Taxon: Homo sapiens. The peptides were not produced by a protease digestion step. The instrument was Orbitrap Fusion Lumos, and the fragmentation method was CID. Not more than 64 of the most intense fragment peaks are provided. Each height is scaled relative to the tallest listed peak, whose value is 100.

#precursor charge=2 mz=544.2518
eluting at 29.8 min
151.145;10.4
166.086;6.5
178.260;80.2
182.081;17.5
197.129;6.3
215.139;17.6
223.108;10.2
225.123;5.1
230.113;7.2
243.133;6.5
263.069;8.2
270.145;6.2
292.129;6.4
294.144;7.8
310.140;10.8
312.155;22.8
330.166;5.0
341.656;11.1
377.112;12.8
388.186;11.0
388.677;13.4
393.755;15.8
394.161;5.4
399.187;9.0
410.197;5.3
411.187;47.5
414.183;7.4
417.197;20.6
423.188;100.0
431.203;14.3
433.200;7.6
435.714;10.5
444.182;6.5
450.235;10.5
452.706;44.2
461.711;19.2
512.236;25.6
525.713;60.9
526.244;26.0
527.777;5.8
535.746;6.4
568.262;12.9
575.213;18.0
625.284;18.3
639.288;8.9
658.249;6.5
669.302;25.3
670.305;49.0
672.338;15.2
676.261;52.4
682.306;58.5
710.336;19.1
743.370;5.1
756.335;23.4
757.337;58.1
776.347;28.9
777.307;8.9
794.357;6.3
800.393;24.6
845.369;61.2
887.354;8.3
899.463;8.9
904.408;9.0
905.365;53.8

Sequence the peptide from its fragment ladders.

In neutral form, the 2+ precursor at m/z 544.2518 has a mass of 1086.489 Da.

With water plus a proton (19.018) as the starting point, the y ladder from the C-terminus reads:
y1 166.086: +147.068 = F
y2 223.108: +57.022 = G
y3 294.144: +71.036 = A
y4 431.203: +137.059 = H
y5 568.262: +137.059 = H
y6 625.284: +57.022 = G
y7 682.306: +57.022 = G
y8 845.369: +163.063 = Y
Subtracting the last y ion from MH+: 242.13 = maybe E + L/I, or K + N; order not shown

The b ions, taken from the N-terminus, build up from a proton (1.007):
b2 243.133: +242.126 = maybe E + L/I, or K + N; order not shown
b? 794.357: +551.224 = an unresolved gap
Delta mass, final b ion to full peptide (MH+ minus water): 275.13 = maybe F + Q, or K + M(+15.99); order not shown

The steps fix (242.126 Da)YGGHHAGF, where a mass stands for residues that they leave open.

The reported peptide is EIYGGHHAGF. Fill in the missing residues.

242.126 = EI (calculated 242.127)
The whole peptide comes to 1086.488 Da, against 1086.489 measured.

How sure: very high, 99%
Assigned peaks: 166.086 y1 | 215.139 a2 | 223.108 y2 | 225.123 b2-H2O | 243.133 b2 | 294.144 y3 | 341.656 y7²⁺ | 388.186 b3-H2O | 388.677 b7-H2O²⁺ | 423.188 y8²⁺ | 431.203 y4 | 433.200 b8²⁺ | 452.706 b9-H2O²⁺ | 461.711 b9²⁺ | 568.262 y5 | 625.284 y6 | 639.288 b6-H2O | 682.306 y7 | 776.347 b7-H2O | 794.357 b7 | 845.369 y8 | 904.408 b9-H2O
Probable second peptide in the scan: M[Oxidation]DNPTTTQY/2 at m/z 543.72, with 182.081 y1 | 263.069 b2 | 310.140 y2 | 377.112 b3 | 411.187 y3 | 512.236 y4 | 575.213 b5 | 676.261 b6 | 710.336 y6 | 777.307 b7 | 905.365 b8